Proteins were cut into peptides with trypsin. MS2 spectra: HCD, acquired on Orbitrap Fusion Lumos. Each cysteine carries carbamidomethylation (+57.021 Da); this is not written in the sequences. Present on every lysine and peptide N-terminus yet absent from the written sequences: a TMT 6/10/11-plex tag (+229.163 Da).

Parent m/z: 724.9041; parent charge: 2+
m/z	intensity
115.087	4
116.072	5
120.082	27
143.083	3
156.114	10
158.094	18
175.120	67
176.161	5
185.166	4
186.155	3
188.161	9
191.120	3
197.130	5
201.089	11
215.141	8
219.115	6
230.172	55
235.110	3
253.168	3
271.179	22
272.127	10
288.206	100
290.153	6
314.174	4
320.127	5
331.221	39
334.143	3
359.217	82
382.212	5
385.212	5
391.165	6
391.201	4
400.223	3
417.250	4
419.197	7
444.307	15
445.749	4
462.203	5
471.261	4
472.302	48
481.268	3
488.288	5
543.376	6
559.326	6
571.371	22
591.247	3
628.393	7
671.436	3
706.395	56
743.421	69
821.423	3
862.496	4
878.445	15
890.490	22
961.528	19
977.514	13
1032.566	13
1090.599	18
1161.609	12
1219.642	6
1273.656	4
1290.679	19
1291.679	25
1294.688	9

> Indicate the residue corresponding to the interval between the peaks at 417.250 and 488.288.
The distance between the peaks is 71.038, which fits the residue mass of alanine (A), 71.037.

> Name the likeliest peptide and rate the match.
ELVGDFAAEIR (0.99)

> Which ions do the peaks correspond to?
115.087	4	int AA-CO
116.072	5	?
120.082	27	imm. F
143.083	3	int AA
156.114	10	?
158.094	18	y1-NH3
175.120	67	y1
176.161	5	?
185.166	4	?
186.155	3	?
188.161	9	?
191.120	3	int FA-CO
197.130	5	?
201.089	11	int AE
215.141	8	?
219.115	6	int FA
230.172	55	tag ion
235.110	3	?
253.168	3	?
271.179	22	y2-NH3
272.127	10	int VGD
288.206	100	y2
290.153	6	int FAA
314.174	4	int AEI
320.127	5	int GDF
331.221	39	a1
334.143	3	int DFA
359.217	82	b1
382.212	5	?
385.212	5	int LVGD
391.165	6	int GDFA
391.201	4	?
400.223	3	y3-NH3
417.250	4	y3
419.197	7	int VGDF
444.307	15	a2
445.749	4	?
462.203	5	?
471.261	4	y4-NH3
472.302	48	b2
481.268	3	?
488.288	5	y4
543.376	6	a3
559.326	6	y5
571.371	22	b3
591.247	3	?
628.393	7	b4
671.436	3	?
706.395	56	y6
743.421	69	b5
821.423	3	y7
862.496	4	a6
878.445	15	y8
890.490	22	b6
961.528	19	b7
977.514	13	y9
1032.566	13	b8
1090.599	18	y10
1161.609	12	b9
1219.642	6	?
1273.656	4	?
1290.679	19	?
1291.679	25	?
1294.688	9	?

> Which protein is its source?
Large ribosomal subunit protein uL6 (rplF, B8G1Y1), residues 139 to 149.

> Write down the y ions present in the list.
y1, y2, y3, y4, y5, y6, y7, y8, y9 and y10.

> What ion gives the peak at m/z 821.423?
The annotation at m/z 821.423 is y7, which stands for the last 7 residues (DFAAEIR), charge 1+.